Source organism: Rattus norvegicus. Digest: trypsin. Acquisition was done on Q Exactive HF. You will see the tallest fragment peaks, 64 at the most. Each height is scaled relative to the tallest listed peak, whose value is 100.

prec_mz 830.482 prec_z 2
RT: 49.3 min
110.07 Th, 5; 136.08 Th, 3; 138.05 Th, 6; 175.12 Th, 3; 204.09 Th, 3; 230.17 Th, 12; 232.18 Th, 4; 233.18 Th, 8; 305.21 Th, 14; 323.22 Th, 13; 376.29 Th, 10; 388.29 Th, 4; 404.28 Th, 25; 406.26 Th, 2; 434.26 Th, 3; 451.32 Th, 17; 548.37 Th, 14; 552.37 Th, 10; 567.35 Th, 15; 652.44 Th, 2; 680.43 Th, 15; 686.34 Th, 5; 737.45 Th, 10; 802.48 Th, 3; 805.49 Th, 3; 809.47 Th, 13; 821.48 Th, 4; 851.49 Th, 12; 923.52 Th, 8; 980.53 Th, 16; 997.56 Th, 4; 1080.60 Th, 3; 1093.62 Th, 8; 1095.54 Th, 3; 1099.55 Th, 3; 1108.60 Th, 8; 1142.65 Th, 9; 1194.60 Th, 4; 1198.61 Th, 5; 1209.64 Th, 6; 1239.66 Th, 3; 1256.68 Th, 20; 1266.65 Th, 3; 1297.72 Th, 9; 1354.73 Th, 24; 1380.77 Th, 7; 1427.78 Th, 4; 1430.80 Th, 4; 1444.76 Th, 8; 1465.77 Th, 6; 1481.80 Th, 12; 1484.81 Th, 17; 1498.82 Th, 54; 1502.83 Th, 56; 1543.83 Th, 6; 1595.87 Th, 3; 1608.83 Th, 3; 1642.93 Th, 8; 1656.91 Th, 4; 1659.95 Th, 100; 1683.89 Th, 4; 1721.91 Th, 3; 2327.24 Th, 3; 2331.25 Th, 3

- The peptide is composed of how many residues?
  Peptide length = 9 residues.

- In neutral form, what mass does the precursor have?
  The expression (m/z − 1.00728) × 2 evaluates to 1658.949 Da.

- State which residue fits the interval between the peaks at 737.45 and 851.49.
  The residue mass of asparagine (N) is 114.04, which matches the gap of 114.04.

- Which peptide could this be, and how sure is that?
  (tmtpro)-VYLENGQTK(tmtpro)
Assignment confidence: almost certain, 99%

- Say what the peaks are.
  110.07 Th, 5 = unassigned; 136.08 Th, 3 = imm Y; 138.05 Th, 6 = unassigned; 175.12 Th, 3 = unassigned; 204.09 Th, 3 = unassigned; 230.17 Th, 12 = unassigned; 232.18 Th, 4 = unassigned; 233.18 Th, 8 = unassigned; 305.21 Th, 14 = cleaved tag; 323.22 Th, 13 = unassigned; 376.29 Th, 10 = a1; 388.29 Th, 4 = unassigned; 404.28 Th, 25 = b1; 406.26 Th, 2 = unassigned; 434.26 Th, 3 = unassigned; 451.32 Th, 17 = y1; 548.37 Th, 14 = unassigned; 552.37 Th, 10 = y2; 567.35 Th, 15 = b2; 652.44 Th, 2 = a3; 680.43 Th, 15 = b3; 686.34 Th, 5 = unassigned; 737.45 Th, 10 = y4; 802.48 Th, 3 = unassigned; 805.49 Th, 3 = unassigned; 809.47 Th, 13 = b4; 821.48 Th, 4 = prec-H2O(2+); 851.49 Th, 12 = y5; 923.52 Th, 8 = b5; 980.53 Th, 16 = b6; 997.56 Th, 4 = unassigned; 1080.60 Th, 3 = a7; 1093.62 Th, 8 = y7; 1095.54 Th, 3 = unassigned; 1099.55 Th, 3 = unassigned; 1108.60 Th, 8 = b7; 1142.65 Th, 9 = unassigned; 1194.60 Th, 4 = unassigned; 1198.61 Th, 5 = unassigned; 1209.64 Th, 6 = b8; 1239.66 Th, 3 = y8-NH3; 1256.68 Th, 20 = y8; 1266.65 Th, 3 = unassigned; 1297.72 Th, 9 = unassigned; 1354.73 Th, 24 = unassigned; 1380.77 Th, 7 = unassigned; 1427.78 Th, 4 = unassigned; 1430.80 Th, 4 = unassigned; 1444.76 Th, 8 = unassigned; 1465.77 Th, 6 = unassigned; 1481.80 Th, 12 = unassigned; 1484.81 Th, 17 = unassigned; 1498.82 Th, 54 = unassigned; 1502.83 Th, 56 = unassigned; 1543.83 Th, 6 = unassigned; 1595.87 Th, 3 = unassigned; 1608.83 Th, 3 = unassigned; 1642.93 Th, 8 = unassigned; 1656.91 Th, 4 = unassigned; 1659.95 Th, 100 = prec; 1683.89 Th, 4 = unassigned; 1721.91 Th, 3 = unassigned; 2327.24 Th, 3 = unassigned; 2331.25 Th, 3 = unassigned

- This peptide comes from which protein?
  FERM and PDZ domain-containing protein 4 (Frmpd4, A0A8I6ALA6), residues 208 to 216 (not unique: other genes encoding it, 2).

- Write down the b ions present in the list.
  b1, b2, b3, b4, b5, b6, b7 and b8.

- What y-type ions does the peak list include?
  y1, y2, y4, y5, y7 and y8.